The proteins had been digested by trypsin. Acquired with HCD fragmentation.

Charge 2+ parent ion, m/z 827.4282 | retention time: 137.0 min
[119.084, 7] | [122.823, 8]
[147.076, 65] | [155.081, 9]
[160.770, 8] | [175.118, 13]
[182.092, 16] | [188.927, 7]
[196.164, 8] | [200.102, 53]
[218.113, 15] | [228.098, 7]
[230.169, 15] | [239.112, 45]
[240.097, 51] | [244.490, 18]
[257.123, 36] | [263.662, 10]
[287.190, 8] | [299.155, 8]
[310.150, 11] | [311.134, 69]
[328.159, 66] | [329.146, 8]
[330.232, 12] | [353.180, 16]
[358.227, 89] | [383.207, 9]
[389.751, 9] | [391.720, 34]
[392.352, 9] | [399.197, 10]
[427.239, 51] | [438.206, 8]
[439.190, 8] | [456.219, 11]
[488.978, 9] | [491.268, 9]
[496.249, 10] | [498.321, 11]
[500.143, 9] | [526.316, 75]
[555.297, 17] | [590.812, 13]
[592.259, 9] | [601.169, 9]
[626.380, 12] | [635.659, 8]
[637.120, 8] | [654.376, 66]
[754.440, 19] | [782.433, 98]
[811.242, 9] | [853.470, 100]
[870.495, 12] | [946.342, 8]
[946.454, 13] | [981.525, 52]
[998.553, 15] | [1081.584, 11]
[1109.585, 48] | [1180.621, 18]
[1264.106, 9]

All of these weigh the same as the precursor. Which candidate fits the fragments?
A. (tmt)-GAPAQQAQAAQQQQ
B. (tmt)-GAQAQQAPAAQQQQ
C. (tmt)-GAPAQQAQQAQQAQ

Choose C, (tmt)-GAPAQQAQQAQQAQ. b and y ions matched to peaks: 8 for A, 4 for B and 11 for C.

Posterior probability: 0.99
Assignments: {"147.076": "y1", "200.102": "y2-H2O", "218.113": "y2", "230.169": "tag ion", "257.123": "internal-QQ", "287.190": "b1", "328.159": "y3-H2O", "329.146": "y3-NH3", "330.232": "a2", "358.227": "b2", "399.197": "internal-AQQA", "456.219": "y4-H2O", "496.249": "internal-PAQQA", "498.321": "a4", "526.316": "b4", "626.380": "a5", "654.376": "b5", "754.440": "a6", "782.433": "b6", "853.470": "b7", "981.525": "b8", "1081.584": "a9", "1109.585": "b9", "1180.621": "b10"}